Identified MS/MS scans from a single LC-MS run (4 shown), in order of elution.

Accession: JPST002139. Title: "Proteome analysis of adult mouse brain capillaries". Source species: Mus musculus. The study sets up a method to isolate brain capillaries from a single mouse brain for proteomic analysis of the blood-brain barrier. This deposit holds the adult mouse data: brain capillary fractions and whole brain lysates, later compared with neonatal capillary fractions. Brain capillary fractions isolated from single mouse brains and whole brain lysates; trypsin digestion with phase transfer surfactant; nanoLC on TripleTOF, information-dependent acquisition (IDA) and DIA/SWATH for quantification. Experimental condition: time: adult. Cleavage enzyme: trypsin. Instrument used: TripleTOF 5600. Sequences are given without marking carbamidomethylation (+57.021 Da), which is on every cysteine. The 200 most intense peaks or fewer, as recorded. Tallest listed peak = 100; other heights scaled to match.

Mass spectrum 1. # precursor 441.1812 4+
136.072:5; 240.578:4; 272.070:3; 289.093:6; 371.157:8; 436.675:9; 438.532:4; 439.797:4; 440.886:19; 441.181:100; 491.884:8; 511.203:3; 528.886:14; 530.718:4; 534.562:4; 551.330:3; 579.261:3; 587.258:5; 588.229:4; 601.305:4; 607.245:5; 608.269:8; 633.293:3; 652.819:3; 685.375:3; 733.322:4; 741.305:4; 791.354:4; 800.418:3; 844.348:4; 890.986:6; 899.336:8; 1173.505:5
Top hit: CQCRPGFDGPHCDR - 90%
Peak identities: 441.181 p++++; 436.675 p-H2O++++; 371.157 y6++; 491.884 y12+++; 289.093 b2; 438.532 y11+++; 588.229 b10++; 741.305 y6; 530.718 y9++; 534.562 y13+++; 272.070 b2-NH3; 511.203 b8++

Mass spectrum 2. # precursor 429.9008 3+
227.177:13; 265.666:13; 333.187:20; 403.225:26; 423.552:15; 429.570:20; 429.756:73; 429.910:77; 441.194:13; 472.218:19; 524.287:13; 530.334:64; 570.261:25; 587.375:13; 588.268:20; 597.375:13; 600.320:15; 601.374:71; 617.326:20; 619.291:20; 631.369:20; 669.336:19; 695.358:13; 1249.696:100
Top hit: ESKNEVALLER - 90%
Peak identities: 601.374 y5; 530.334 y4; 570.261 b5-H2O; 588.268 b5; 265.666 y4++

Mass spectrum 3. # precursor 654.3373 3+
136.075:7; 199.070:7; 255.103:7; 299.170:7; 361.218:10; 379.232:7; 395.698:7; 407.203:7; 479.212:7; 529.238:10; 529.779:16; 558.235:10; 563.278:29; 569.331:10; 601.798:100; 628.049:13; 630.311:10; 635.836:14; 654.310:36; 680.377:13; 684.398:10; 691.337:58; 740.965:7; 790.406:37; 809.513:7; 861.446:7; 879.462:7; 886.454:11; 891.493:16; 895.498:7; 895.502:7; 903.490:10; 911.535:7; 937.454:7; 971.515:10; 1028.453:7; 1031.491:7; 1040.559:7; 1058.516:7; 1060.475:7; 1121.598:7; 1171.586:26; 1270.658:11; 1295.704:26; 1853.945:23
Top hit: DRLALSEADSLVQSDVSR - 90%
Peak identities: 691.337 y6; 790.406 y7; 563.278 y5; 1171.586 b11; 635.836 b12++; 1270.658 b12; 886.454 y8-NH3; 569.331 b5; 361.218 y3; 903.490 y8; 1058.516 b10

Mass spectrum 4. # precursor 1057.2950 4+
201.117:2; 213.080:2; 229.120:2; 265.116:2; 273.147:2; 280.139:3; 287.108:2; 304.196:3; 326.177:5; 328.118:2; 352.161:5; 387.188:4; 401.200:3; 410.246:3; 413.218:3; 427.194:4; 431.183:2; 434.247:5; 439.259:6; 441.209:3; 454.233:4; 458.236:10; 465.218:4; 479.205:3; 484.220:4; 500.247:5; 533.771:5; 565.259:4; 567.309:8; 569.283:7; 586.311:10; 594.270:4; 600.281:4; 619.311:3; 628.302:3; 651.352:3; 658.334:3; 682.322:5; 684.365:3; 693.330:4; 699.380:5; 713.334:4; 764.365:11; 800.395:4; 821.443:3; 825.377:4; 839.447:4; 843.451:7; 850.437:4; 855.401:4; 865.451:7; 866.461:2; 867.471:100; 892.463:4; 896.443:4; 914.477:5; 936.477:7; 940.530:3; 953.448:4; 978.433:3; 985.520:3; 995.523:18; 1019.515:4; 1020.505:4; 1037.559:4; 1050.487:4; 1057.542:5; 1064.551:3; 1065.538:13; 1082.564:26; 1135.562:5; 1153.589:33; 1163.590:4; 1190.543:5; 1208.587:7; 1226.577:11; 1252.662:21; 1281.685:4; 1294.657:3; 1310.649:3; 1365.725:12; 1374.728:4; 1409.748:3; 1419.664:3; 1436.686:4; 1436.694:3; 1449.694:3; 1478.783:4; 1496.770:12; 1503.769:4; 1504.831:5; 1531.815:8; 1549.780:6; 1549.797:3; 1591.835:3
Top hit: YTLSYTAGPQGSPLLDPDIQITGNNIMLVASQPALQGPER - 90%
Peak identities: 867.471 y8; 1153.589 y11; 1082.564 y10; 1252.662 y12; 995.523 y9; 1065.538 y10-NH3; 1496.770 y14; 1365.725 y13; 1226.577 b12; 458.236 y4; 439.259 PLLD internal; 699.380 y6; 850.437 y8-NH3; 1281.685 y24++; 800.395 b7; 1478.783 y14-H2O; 454.233 PDIQ internal; 1549.797 b15; 1436.694 b14; 628.302 b5; 1064.551 y10-H2O; 1591.835 y15-H2O; 1419.664 b14-NH3; 441.209 y4-NH3; 229.120 LD internal; 265.116 b2